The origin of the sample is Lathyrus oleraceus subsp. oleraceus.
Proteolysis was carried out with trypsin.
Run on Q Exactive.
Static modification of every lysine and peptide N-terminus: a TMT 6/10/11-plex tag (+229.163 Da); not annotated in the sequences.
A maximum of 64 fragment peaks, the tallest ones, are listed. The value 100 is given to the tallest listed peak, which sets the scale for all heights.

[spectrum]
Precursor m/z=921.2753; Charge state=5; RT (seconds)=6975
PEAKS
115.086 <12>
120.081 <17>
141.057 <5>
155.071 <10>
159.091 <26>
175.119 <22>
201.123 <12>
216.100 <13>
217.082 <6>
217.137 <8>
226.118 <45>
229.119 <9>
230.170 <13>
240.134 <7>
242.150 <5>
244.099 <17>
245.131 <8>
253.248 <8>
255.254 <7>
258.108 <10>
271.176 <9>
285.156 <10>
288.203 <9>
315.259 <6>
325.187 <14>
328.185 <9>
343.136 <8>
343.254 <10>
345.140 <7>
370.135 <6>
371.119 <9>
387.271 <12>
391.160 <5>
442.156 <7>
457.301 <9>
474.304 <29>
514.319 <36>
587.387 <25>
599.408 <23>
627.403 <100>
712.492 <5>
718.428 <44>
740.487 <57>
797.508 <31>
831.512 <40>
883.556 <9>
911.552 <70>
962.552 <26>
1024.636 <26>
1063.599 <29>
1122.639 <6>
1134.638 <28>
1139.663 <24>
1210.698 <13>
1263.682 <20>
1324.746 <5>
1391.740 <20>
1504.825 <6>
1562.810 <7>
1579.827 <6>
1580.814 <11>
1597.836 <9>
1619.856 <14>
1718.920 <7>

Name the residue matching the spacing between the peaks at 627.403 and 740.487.
Delta = 113.084; match: leucine or isoleucine (L/I) (residue mass 113.084).

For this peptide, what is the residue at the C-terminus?
Arginine (R).

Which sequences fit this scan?
INGLLGNIDANTGDPQVGWDTDQFLVDIQEATMIMLSVIR (99%)

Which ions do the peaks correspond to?
627.403 b4 | 911.552 b7 | 740.487 b5 | 226.118 int PQ | 718.428 y6 | 831.512 y7 | 514.319 b3 | 797.508 b6 | 474.304 y4 | 1063.599 y9 | 1134.638 y10 | 1024.636 b8 | 159.091 immonium W | 962.552 y8 | 587.387 y5 | 1139.663 b9 | 599.408 a4 | 175.119 y1 | 1263.682 y11 | 1391.740 y12 | 120.081 immonium F | 1619.856 y14 | 325.187 int PQV | 216.100 int NT | 230.170 whole tag | 1210.698 b10 | 387.271 y3 | 201.123 int LS | 1580.814 b14-NH3 | 343.254 b1 | 285.156 int NGL | 258.108 int QE | 328.185 int LVD | 229.119 int ID | 457.301 b2 | 288.203 y2 | 271.176 y2-NH3 | 883.556 a7 | 1597.836 b14 | 245.131 int MI | 217.137 int MI-CO | 345.140 int TDQ | 1718.920 y15 | 315.259 a1 | 1122.639 b9-NH3 | 217.082 int DT | 1579.827 b14-H2O | 1504.825 y13 | 1324.746 b11 | 712.492 a5 | 391.160 int DQF | 242.150 int IQ

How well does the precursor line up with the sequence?
Calculated m/z: 921.2742; error: +1.1 ppm.

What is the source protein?
Xylose isomerase (KIW84_040385, A0A9D4XA28, Pisum sativum), residues 331 to 370.

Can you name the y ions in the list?
y1, y2, y3, y4, y5, y6, y7, y8, y9, y10, y11, y12, y13, y14 and y15.

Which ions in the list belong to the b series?
b1, b2, b3, b4, b5, b6, b7, b8, b9, b10, b11 and b14.